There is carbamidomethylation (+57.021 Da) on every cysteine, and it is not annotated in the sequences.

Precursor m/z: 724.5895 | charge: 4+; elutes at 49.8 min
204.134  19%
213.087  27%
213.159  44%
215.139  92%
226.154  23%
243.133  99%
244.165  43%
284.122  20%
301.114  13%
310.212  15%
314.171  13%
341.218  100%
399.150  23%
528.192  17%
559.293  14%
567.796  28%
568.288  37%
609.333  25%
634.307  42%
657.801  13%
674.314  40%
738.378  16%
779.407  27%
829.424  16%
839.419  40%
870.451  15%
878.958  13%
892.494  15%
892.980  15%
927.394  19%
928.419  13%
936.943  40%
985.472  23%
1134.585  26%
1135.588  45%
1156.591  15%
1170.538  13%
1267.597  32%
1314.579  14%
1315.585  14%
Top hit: LEAPDADELPKGEFDPGQDTYQHPPK at M+1 (0.90)
Elemental formula: C128H188N32O45; Monoisotopic mass: 2893.3406 Da; Backbone bonds with an ion: 7 of 25; Protein's organism: Homo sapiens; Precursor neutral mass: 2894.329 Da (M+1 peak); Order not fixed by the main ion series: L1-E2, P4-D15, P16-Q18, T20-H23, P25-K26
Ions assigned: 213.09 is int(PD), 215.14 is a2, 226.15 is y2-H2O, 243.13 is b2, 244.17 is y2, 284.12 is int(APD), 301.11 is int(GQD), 314.17 is b3, 341.22 is y3, 399.15 is int(PDAD), 528.19 is int(PDADE), 634.31 is y11²⁺, 674.31 is int(PKGEFD), 870.45 is y7, 985.47 is y8, 1267.60 is y11

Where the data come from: The biological material was derived from Homo sapiens. Sample conditions: clinical group: rheumatoid arthritis; material: CD8+ T cells; treatment: tocilizumab; time: 4 months; method: LC-MS/MS Q Exactive. The digest was prepared with trypsin. Fragmentation mode: HCD.